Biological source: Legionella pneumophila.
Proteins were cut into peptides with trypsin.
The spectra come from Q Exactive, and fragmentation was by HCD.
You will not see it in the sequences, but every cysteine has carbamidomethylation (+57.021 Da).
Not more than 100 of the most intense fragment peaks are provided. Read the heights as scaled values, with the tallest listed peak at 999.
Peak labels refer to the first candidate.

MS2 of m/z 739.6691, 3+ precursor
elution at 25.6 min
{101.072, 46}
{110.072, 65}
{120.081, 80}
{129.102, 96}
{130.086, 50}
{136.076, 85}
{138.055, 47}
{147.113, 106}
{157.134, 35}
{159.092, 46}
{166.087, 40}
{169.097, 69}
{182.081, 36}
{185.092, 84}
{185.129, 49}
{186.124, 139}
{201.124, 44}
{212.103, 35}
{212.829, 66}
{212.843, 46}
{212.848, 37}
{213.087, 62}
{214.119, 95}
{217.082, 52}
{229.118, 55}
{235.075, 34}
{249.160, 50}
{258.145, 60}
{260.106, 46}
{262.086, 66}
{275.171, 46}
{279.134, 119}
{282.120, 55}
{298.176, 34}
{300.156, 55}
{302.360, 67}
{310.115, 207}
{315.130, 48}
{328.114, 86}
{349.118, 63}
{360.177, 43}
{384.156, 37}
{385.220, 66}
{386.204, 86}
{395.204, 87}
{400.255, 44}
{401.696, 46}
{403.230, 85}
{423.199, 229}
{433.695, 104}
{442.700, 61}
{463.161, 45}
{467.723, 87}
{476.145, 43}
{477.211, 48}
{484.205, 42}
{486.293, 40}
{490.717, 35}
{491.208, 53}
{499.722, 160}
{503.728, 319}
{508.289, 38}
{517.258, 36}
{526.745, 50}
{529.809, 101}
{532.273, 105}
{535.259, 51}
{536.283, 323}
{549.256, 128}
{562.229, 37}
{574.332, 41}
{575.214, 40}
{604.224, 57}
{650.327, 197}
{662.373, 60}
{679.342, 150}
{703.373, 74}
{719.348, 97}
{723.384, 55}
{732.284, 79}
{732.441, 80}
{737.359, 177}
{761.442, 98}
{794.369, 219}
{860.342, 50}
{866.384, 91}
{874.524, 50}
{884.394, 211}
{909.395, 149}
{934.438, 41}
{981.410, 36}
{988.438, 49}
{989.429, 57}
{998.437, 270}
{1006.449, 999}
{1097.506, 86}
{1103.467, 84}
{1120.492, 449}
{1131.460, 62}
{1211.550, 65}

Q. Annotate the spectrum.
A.
- immonium Q, 101.072
- immonium H, 110.072
- immonium F, 120.081
- y1-H2O+, 129.102
- y1-NH3+, 130.086
- y1+, 147.113
- PD-CO internal, 185.092
- NV-CO internal, 186.124
- b4++, 212.103
- PD internal, 213.087
- NV internal, 214.119
- SM[+15.9949] internal, 235.075
- y2-NH3+, 258.145
- M[+15.9949]N internal, 262.086
- y2+, 275.171
- a3+, 282.120
- b3+, 310.115
- PDD internal, 328.114
- NSM[+15.9949] internal, 349.118
- b7-H2O++, 360.177
- y3-H2O+, 385.220
- y3-NH3+, 386.204
- a4+, 395.204
- y3+, 403.230
- b4+, 423.199
- b8-H2O++, 433.695
- b8++, 442.700
- NSM[+15.9949]N internal, 463.161
- b9-H2O++, 490.717
- b9-NH3++, 491.208
- b9++, 499.722
- y8++, 503.728
- a5+, 508.289
- y4+, 532.273
- b5+, 536.283
- b10++, 549.256
- PDDFE internal, 604.224
- b6+, 650.327
- y5+, 679.342
- b7-H2O+, 719.348
- PDDFEQ internal, 732.284
- b7+, 737.359
- y6+, 794.369
- b8-H2O+, 866.384
- b8+, 884.394
- y7+, 909.395
- b9-CH4SO+, 934.438
- b9-NH3+, 981.410
- y8-H2O+, 988.438
- y8-NH3+, 989.429
- b9+, 998.437
- y8+, 1006.449
- b10+, 1097.506
- y9-NH3+, 1103.467
- y9+, 1120.492
- b11+, 1211.550

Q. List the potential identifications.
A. N[+0.9840]GHIINSM[+15.9949]NVNPDDFEQQK [near certain, 98%]

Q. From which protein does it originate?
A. Rhodanese sulfurtransferase like protein (pspE, A0A131MSK0), residues 67 to 85.